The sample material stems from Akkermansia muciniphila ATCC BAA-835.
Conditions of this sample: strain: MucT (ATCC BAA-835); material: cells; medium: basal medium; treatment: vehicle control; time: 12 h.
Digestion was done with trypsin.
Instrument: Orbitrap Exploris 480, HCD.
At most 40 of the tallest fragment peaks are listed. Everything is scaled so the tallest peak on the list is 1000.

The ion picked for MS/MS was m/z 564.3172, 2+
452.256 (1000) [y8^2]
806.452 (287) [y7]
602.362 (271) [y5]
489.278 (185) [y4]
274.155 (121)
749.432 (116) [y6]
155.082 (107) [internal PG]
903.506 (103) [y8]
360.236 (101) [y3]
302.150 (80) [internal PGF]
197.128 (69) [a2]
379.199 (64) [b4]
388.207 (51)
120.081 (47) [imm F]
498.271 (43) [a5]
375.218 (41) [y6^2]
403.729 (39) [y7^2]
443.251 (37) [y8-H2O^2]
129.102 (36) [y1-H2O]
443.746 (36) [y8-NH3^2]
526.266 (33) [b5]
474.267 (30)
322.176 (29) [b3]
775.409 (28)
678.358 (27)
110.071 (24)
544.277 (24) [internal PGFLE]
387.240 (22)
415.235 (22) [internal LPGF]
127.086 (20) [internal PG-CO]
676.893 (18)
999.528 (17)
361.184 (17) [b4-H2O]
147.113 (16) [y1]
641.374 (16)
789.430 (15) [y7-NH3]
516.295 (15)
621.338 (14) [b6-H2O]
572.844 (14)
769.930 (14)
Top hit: [-17.0265]-QLPGFLEGRK
Certainty: 0.99
Chemical formula: C52H82N14O14
Precursor mass error: +5.6 ppm
Share of listed intensity explained: 88%
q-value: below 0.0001
Precursor neutral mass: 1126.620 Da